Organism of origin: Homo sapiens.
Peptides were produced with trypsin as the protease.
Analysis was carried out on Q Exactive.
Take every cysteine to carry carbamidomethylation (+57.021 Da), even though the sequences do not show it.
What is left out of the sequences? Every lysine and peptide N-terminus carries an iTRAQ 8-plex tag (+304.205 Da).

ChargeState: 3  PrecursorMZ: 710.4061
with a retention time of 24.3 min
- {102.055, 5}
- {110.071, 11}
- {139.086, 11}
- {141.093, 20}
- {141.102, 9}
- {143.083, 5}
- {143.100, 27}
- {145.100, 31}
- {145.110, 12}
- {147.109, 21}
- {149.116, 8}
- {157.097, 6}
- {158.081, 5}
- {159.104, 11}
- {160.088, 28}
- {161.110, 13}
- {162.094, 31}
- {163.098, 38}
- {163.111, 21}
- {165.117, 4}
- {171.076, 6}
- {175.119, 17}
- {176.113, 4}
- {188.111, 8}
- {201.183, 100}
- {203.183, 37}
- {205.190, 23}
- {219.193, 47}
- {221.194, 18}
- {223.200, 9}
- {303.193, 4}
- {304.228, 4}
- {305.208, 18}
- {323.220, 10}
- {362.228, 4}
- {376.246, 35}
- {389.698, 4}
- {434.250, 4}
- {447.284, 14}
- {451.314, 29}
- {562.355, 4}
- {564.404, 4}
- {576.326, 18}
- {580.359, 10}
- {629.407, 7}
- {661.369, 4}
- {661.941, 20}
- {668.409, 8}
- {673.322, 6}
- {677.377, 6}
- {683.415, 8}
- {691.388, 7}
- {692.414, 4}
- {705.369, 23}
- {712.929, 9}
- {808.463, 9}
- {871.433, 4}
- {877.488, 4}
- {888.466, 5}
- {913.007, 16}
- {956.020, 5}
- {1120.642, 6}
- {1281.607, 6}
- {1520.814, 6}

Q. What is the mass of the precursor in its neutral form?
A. 2128.196 Da, where the mass equals 3 times (m/z − 1.00728).

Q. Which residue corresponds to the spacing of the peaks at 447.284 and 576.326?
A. Gap of 129.042 observed, consistent with residue mass 129.043 for glutamate (E).

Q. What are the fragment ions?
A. 102.055 = imm(E), 376.246 = b1, 447.284 = b2, 451.314 = y1, 562.355 = y2-H2O, 576.326 = b3, 580.359 = y2, 661.369 = b7 2+, 677.377 = a4, 691.388 = y3-H2O, 705.369 = b4, 712.929 = y7 2+, 808.463 = y4, 871.433 = b6-H2O, 877.488 = y10 2+

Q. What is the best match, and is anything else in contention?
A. AAEEPSKVEEK
Probability correct: 99%

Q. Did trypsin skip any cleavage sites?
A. The sequence shows 1: after K7.

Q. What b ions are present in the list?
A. b1, b2, b3, b4 and b7.